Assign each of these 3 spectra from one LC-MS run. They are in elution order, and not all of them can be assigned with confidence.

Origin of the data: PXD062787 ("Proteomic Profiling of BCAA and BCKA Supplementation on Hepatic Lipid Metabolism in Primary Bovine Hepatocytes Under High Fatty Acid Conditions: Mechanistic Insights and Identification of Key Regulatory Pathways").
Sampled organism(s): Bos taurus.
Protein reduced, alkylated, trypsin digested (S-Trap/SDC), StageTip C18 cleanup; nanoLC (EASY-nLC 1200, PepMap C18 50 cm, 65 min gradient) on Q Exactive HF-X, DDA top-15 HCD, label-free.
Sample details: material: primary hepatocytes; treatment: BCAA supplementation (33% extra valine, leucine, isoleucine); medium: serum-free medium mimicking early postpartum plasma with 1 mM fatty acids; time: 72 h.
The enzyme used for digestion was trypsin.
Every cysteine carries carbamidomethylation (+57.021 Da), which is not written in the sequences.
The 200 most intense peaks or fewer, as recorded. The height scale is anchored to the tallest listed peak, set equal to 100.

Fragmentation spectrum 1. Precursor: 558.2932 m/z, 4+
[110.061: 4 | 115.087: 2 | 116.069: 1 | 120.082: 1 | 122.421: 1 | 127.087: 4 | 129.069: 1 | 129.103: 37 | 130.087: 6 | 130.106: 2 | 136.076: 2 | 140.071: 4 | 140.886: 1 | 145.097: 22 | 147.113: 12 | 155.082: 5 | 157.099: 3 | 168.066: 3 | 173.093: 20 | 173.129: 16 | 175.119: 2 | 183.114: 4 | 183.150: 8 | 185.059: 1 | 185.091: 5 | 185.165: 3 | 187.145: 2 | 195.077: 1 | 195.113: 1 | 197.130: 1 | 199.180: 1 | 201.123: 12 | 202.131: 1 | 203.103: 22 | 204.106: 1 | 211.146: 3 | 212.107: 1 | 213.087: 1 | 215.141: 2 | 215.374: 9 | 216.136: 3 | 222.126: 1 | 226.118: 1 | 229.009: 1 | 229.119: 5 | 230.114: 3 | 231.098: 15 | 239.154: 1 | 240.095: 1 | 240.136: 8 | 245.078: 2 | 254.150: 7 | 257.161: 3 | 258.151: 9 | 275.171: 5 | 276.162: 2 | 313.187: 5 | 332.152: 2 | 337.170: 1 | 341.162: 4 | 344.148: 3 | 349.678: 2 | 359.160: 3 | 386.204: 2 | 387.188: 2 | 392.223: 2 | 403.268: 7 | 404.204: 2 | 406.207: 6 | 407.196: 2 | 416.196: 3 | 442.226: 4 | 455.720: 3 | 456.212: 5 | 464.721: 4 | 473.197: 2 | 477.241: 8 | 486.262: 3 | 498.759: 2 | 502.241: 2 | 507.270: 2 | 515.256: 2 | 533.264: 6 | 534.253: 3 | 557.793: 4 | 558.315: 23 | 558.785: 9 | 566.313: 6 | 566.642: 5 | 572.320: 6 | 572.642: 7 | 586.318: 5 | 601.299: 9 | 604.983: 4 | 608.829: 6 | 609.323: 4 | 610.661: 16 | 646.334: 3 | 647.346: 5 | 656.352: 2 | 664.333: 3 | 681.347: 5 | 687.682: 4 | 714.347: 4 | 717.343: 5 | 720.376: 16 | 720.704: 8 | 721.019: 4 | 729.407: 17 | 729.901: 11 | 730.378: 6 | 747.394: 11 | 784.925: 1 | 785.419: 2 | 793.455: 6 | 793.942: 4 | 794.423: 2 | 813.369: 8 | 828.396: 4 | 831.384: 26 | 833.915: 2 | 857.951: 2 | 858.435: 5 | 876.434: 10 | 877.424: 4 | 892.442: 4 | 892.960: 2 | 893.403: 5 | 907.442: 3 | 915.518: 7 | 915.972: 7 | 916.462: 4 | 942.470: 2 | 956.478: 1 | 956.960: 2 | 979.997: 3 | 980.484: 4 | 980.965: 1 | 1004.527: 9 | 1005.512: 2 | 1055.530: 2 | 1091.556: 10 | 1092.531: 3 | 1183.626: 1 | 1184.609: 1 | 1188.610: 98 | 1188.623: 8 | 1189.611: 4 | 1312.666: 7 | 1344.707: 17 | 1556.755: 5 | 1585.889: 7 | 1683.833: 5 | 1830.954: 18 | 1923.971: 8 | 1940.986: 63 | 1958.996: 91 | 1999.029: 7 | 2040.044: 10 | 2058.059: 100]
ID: none found
Neutral mass: 2229.144 Da

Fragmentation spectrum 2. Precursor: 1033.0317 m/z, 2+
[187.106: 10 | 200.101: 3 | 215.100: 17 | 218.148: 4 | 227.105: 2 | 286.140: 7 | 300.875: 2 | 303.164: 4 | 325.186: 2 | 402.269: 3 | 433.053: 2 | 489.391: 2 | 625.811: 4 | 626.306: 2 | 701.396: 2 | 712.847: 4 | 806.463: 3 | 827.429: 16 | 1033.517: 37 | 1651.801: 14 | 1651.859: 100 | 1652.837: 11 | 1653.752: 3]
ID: DVAQPPETEVNLANNAALAK
Estimated confidence: 90%
Monoisotopic mass: 2064.0487 Da
Precursor error: +0.0 ppm
Bond coverage: 6 of 19
Protein: Microtubule-associated protein 4 (MAP4, P36225)
Location: 508-527
Taxon: Bos taurus
Neutral mass: 2064.049 Da
Interpreted peaks: 187.106: a2; 200.101: int. AQ; 215.100: b2; 218.148: y2; 286.140: b3; 402.269: y4; 701.396: y7; 1651.859: y16

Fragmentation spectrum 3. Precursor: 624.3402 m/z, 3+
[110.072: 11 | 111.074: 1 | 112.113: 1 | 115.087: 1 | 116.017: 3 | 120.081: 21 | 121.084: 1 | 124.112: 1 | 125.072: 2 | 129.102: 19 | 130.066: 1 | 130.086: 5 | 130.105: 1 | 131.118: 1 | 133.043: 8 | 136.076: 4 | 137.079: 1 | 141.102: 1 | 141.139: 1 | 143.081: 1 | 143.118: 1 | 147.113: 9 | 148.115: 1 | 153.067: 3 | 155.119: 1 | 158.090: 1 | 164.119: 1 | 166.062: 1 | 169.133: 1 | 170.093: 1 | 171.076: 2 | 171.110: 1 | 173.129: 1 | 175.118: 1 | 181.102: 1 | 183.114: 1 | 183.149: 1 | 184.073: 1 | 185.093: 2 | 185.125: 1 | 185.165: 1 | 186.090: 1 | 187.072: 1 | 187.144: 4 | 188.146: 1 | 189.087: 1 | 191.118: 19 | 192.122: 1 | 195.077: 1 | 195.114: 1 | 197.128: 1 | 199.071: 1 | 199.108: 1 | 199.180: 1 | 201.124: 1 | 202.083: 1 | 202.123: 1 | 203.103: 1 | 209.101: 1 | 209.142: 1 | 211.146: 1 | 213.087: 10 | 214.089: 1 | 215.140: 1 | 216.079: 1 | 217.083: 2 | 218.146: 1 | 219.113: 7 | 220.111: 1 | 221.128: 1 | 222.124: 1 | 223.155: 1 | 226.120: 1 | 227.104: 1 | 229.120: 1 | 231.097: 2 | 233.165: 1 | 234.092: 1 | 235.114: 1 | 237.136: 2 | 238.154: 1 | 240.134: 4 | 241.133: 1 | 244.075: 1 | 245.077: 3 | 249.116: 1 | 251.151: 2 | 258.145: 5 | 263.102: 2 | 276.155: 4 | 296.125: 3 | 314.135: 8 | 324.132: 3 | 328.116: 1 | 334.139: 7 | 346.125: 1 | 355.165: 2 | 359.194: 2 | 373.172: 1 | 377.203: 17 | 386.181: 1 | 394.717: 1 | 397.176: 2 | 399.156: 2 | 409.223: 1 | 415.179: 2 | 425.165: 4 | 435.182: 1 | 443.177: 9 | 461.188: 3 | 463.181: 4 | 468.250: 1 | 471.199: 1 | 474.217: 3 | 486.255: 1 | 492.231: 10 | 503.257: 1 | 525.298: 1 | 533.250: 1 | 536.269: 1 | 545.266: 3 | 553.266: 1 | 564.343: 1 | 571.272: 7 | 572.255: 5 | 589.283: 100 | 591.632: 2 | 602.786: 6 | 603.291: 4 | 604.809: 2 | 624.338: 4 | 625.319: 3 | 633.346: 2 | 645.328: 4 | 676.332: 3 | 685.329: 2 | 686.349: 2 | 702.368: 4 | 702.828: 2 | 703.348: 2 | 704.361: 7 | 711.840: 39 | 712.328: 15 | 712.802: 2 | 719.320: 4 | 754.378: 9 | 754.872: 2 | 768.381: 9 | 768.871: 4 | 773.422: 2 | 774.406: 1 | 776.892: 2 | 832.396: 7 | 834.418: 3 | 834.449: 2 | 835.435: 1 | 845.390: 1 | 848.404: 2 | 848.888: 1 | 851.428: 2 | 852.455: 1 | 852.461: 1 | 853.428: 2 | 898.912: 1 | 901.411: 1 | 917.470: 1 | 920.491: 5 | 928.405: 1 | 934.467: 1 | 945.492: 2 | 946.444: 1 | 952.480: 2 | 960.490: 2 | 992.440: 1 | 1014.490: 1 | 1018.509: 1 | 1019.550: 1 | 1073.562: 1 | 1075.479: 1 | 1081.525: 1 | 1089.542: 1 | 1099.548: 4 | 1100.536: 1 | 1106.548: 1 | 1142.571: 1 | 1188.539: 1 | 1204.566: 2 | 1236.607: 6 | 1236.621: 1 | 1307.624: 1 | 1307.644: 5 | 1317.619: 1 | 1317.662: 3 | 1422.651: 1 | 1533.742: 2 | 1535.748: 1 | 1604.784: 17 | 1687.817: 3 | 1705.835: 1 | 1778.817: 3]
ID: HLVTLSNSVFTFSYKK
Estimated confidence: 90%
Monoisotopic mass: 1869.9989 Da
Precursor error: -0.1 ppm
Bond coverage: 5 of 15
Neutral mass: 1869.999 Da
Interpreted peaks: 110.072: immonium H; 111.074: immonium H iso1; 120.081: immonium F; 121.084: immonium F iso1; 129.102: y1-H2O; 130.086: y1-NH3; 130.105: y1-H2O iso1; 136.076: immonium Y; 137.079: immonium Y iso1; 147.113: y1; 148.115: y1 iso1; 223.155: a2; 251.151: b2; 624.338: parent^3+; 645.328: y11-H2O^2+; 702.368: y12-NH3^2+; 773.422: y6; 834.449: b8-H2O; 835.435: b8-NH3; 852.455: b8; 920.491: y7; 1019.550: y8
Likely interfering peptide: AFDEKLFTFHADICTLPDTEK (4+), giving 219.113: b2; 276.155: y2; 334.139: b3; 377.203: y3; 463.181: b4; 492.231: y4; 589.283: y5; 704.361: b6; 851.428: b7; 952.480: b8; 1099.548: b9; 1236.607: b10; 1307.644: b11; 1535.748: b13